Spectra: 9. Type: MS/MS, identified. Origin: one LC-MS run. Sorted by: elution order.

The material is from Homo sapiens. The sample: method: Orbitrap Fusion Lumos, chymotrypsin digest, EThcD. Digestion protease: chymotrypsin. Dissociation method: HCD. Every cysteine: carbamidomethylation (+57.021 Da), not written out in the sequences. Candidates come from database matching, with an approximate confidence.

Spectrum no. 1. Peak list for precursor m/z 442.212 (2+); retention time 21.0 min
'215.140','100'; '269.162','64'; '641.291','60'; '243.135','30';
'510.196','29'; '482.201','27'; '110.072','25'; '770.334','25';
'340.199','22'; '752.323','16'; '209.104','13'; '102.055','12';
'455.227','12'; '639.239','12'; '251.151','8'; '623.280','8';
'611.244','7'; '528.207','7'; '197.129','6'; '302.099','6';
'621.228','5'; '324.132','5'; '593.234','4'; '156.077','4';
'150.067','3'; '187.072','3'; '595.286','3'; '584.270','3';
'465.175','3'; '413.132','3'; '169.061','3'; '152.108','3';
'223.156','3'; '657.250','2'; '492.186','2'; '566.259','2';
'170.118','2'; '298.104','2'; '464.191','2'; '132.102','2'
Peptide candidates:
#1 LEGEDAHL 99%
Monoisotopic mass: 882.4083 Da
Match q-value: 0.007
Fragment ions:
102.055: imm. E
110.072: imm. H
132.102: y1+
169.061: int EG-H2O
187.072: int EG
209.104: int AH
215.140: a2+
243.135: b2+
251.151: y2-H2O+
269.162: y2+
302.099: int GED
324.132: int DAH
340.199: y3+
455.227: y4+
566.259: y5-H2O+
584.270: y5+
623.280: y6-H2O+
641.291: y6+
752.323: b7+
770.334: y7+

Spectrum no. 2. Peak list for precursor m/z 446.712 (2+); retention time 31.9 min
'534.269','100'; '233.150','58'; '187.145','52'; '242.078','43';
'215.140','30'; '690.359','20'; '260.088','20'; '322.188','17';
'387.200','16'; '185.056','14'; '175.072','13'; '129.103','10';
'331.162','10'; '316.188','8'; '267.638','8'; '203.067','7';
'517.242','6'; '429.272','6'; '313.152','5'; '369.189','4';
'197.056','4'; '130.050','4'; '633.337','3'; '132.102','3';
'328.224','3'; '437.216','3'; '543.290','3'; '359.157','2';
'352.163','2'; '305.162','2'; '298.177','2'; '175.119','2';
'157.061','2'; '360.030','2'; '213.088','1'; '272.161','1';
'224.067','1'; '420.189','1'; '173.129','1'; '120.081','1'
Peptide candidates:
#1 DSGVPDRF 99%
Monoisotopic mass: 891.4086 Da
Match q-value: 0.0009
Fragment ions:
120.081: imm. F
175.072: a2+
185.056: b2-H2O+
203.067: b2+
213.088: int PD
242.078: b3-H2O+
260.088: b3+
267.638: y4++
305.162: y2-NH3+
322.188: y2+
331.162: a4+
359.157: b4+
369.189: int PDR
420.189: y3-NH3+
437.216: y3+
517.242: y4-NH3+
534.269: y4+
633.337: y5+
690.359: y6+

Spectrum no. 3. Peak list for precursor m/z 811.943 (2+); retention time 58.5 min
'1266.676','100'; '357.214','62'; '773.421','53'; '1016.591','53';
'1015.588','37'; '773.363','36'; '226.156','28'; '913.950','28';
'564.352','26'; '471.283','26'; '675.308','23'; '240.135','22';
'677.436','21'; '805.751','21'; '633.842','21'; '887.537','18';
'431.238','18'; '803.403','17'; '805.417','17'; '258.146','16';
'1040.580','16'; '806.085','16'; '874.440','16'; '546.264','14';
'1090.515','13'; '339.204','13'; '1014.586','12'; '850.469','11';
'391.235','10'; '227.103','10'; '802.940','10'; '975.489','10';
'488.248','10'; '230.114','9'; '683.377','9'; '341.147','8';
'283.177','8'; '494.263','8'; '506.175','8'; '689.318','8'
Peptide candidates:
#1 EKVPEGPIPPSTPKF 90%
Monoisotopic mass: 1621.8716 Da
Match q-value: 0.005
Fragment ions:
240.135: b2-H2O+
258.146: b2+
339.204: b3-H2O+
357.214: b3+
391.235: y3+
494.263: int PEGPI
633.842: y12++
683.377: y13++
773.421: y7+
802.940: p-H2O++
850.469: b8+
1040.580: y10+
1266.676: y12+

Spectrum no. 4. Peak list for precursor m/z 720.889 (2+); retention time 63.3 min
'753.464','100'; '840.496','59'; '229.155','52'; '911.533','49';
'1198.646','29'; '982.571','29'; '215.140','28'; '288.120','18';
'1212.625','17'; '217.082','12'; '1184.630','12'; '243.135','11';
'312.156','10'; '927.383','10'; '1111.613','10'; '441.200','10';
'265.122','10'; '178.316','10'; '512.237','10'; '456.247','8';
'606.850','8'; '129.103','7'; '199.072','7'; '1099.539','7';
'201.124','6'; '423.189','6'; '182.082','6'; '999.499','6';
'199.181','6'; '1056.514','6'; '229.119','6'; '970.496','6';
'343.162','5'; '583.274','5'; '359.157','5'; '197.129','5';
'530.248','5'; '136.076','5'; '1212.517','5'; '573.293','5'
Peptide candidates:
#1 EISEAASPGTRIPL 99%
Monoisotopic mass: 1439.7620 Da
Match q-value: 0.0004
Fragment ions:
199.072: int SE-H2O
201.124: int IS
215.140: a2+
217.082: int SE
229.155: y2+
243.135: b2+
288.120: int SEA
312.156: b3-H2O+
343.162: int SPGT
359.157: int SEAA
441.200: b4-H2O+
512.237: b5-H2O+
530.248: b5+
583.274: b6-H2O+
753.464: y7+
840.496: y8+
911.533: y9+
982.571: y10+
1099.539: b11+
1111.613: y11+
1184.630: a12+
1198.646: y12+
1212.625: b12+

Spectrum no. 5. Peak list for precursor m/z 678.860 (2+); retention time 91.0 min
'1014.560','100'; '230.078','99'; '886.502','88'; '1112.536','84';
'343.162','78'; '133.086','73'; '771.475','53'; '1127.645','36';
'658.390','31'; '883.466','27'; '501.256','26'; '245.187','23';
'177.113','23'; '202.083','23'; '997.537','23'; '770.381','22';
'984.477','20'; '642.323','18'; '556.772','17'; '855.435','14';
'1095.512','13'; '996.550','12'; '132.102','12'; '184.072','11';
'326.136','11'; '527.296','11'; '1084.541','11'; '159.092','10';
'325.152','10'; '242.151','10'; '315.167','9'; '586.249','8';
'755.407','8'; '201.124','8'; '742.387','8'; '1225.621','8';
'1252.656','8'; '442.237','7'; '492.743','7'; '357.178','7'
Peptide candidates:
#1 NDLQDLREQIL 99%
Monoisotopic mass: 1355.7045 Da
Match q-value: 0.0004
Fragment ions:
132.102: y1+
202.083: a2+
230.078: b2+
242.151: int LQ
245.187: y2+
315.167: a3+
325.152: b3-H2O+
326.136: b3-NH3+
343.162: b3+
357.178: int DLQ
492.743: b8++
527.296: int LREQ
556.772: b9++
586.249: b5+
658.390: y5+
771.475: y6+
855.435: b7+
886.502: y7+
984.477: b8+
996.550: y8-H2O+
997.537: y8-NH3+
1014.560: y8+
1084.541: a9+
1095.512: b9-NH3+
1112.536: b9+
1127.645: y9+
1225.621: b10+

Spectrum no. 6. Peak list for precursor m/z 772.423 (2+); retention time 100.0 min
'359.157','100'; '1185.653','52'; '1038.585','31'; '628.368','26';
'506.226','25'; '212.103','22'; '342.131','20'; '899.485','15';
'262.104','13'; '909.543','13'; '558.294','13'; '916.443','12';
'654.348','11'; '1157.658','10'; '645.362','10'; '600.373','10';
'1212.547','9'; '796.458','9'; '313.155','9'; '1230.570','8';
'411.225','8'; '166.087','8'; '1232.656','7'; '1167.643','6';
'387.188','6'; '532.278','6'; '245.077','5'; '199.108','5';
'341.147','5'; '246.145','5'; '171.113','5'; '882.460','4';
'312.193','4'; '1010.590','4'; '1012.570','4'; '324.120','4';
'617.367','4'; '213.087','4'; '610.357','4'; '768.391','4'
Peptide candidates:
#1 TPIGYIPKEDALNL 90%
Monoisotopic mass: 1542.8294 Da
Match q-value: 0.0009
Fragment ions:
171.113: a2+
199.108: b2+
246.145: y2+
312.193: b3+
532.278: b5+
617.367: a6+
645.362: b6+
882.460: y8-NH3+
899.485: y8+
1012.570: y9+
1232.656: y11+

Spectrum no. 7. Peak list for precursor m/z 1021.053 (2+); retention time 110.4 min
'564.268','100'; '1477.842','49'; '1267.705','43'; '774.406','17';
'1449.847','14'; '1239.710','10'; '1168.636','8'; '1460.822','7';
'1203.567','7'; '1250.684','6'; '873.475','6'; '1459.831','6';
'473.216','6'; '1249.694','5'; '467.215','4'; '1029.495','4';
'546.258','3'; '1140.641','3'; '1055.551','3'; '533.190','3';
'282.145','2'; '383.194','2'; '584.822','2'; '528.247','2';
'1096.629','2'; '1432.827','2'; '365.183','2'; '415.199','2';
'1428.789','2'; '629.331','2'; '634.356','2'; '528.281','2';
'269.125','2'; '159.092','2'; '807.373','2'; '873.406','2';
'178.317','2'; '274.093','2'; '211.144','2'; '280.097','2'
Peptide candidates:
#1 QLEEISRAQLVPLPPSTY 90%
Monoisotopic mass: 2040.0892 Da
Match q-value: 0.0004
Fragment ions:
211.144: int PL
282.145: int PPS
383.194: int PPST
467.215: y4+
528.281: b9++
546.258: y5-H2O+
564.268: y5+
584.822: b10++
634.356: b11++
774.406: y7+
873.475: y8+
1055.551: b9+
1140.641: a10+
1168.636: b10+
1239.710: a11+
1249.694: b11-H2O+
1250.684: b11-NH3+
1267.705: b11+
1428.789: y13+
1449.847: a13+
1459.831: b13-H2O+
1460.822: b13-NH3+
1477.842: b13+

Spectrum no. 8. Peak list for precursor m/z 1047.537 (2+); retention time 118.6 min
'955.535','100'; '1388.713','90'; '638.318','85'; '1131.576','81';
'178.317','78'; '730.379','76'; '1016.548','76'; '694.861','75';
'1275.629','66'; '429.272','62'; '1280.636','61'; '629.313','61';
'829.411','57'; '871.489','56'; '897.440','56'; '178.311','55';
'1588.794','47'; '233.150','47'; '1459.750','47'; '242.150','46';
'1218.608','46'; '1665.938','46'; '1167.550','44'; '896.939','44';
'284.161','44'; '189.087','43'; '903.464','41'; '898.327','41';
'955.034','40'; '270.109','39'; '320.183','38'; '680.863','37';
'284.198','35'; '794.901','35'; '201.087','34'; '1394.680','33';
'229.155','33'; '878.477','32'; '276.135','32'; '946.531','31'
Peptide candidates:
#1 GLIQSM(ox)KELDSGLAESVSTL 99%
Monoisotopic mass: 2093.0562 Da
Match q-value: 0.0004
Fragment ions:
189.087: int ST
201.087: int AE
233.150: y2+
242.150: int IQ
284.198: b3+
320.183: y3+
629.313: b12-H2O++
638.318: b12++
694.861: b13++
730.379: b14++
794.901: b15++
829.411: b16-H2O++
896.939: y17-H2O++
897.440: y17-H2O++ iso1
903.464: b8+
1016.548: b9+
1131.576: b10+
1218.608: b11+
1275.629: b12+
1388.713: b13+
1459.750: b14+
1588.794: b15+

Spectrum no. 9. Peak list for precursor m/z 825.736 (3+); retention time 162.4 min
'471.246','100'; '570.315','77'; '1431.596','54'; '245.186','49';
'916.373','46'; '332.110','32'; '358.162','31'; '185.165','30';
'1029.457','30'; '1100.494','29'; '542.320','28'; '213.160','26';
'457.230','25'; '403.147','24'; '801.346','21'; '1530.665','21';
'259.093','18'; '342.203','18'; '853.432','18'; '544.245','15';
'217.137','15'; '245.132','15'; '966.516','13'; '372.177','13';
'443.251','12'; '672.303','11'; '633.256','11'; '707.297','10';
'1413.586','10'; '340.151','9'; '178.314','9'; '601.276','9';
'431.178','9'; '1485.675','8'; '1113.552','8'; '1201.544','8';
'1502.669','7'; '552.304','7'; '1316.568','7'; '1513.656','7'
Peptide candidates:
#1 VIEEVPGELM(ox)QEDLATDDVMLL 90%
Monoisotopic mass: 2474.1808 Da
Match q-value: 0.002
Fragment ions:
185.165: a2+
213.160: b2+
245.186: y2+
332.110: int TDD
340.151: int EEV-H2O
342.203: b3+
358.162: int EEV
372.177: int IEE
403.147: int ATDD
431.178: int TDDV
443.251: a4+
471.246: b4+
542.320: a5+
544.245: int PGELM(ox)
552.304: b5-H2O+
570.315: b5+
672.303: int PGELM(ox)Q
853.432: b8+
966.516: b9+
1113.552: b10+
1485.675: b13+